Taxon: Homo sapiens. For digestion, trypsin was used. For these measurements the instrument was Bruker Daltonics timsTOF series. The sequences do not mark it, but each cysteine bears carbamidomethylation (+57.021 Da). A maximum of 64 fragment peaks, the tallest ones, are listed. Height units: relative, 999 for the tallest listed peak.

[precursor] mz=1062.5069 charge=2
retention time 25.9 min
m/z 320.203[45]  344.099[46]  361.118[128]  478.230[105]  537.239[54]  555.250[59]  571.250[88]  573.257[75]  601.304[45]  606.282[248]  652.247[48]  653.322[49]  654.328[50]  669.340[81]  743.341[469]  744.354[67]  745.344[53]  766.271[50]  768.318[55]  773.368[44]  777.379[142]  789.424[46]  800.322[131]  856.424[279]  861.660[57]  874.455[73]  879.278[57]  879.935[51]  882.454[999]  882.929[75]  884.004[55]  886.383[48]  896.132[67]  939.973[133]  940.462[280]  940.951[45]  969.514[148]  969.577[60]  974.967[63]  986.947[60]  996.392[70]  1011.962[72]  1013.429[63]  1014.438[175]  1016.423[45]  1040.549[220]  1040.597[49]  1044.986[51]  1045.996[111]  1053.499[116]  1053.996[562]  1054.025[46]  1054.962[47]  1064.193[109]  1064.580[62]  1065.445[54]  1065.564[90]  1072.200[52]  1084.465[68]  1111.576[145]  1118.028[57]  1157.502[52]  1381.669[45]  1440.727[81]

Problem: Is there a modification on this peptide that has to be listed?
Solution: None.

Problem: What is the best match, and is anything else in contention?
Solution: {"NMDPLNDNVAALLHQSTDR": "99%"}

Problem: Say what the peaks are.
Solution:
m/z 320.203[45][unassigned]  344.099[46][unassigned]  361.118[128][b3]  478.230[105][y4]  537.239[54][unassigned]  555.250[59][unassigned]  571.250[88][b5]  573.257[75][unassigned]  601.304[45][unassigned]  606.282[248][y5]  652.247[48][unassigned]  653.322[49][internal-PLNDNV]  654.328[50][y12-17^2+]  669.340[81][unassigned]  743.341[469][y6]  744.354[67][unassigned]  745.344[53][unassigned]  766.271[50][unassigned]  768.318[55][unassigned]  773.368[44][unassigned]  777.379[142][y14^2+]  789.424[46][unassigned]  800.322[131][b7]  856.424[279][y7]  861.660[57][unassigned]  874.455[73][unassigned]  879.278[57][unassigned]  879.935[51][unassigned]  882.454[999][y16^2+]  882.929[75][unassigned]  884.004[55][unassigned]  886.383[48][unassigned]  896.132[67][unassigned]  939.973[133][y17^2+]  940.462[280][unassigned]  940.951[45][unassigned]  969.514[148][y8]  969.577[60][unassigned]  974.967[63][unassigned]  986.947[60][unassigned]  996.392[70][b9-17]  1011.962[72][unassigned]  1013.429[63][b9]  1014.438[175][unassigned]  1016.423[45][unassigned]  1040.549[220][y9]  1040.597[49][unassigned]  1044.986[51][unassigned]  1045.996[111][unassigned]  1053.499[116][precursor-18^2+]  1053.996[562][precursor-17^2+]  1054.025[46][unassigned]  1054.962[47][unassigned]  1064.193[109][unassigned]  1064.580[62][unassigned]  1065.445[54][unassigned]  1065.564[90][unassigned]  1072.200[52][unassigned]  1084.465[68][b10]  1111.576[145][y10]  1118.028[57][unassigned]  1157.502[52][unassigned]  1381.669[45][b13]  1440.727[81][unassigned]

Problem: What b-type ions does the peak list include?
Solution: b3, b5, b7, b9, b10 and b13.

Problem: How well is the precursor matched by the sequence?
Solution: theoretical_mz=1062.5106; error=-3.4 ppm.

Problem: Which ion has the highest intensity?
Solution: Peak at m/z 882.454, assigned y16^2+: the last 16 residues (PLNDNVAALLHQSTDR), charge 2+.

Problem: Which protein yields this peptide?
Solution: Myosin-14 (MYH14, Q7Z406), residues 614 to 632.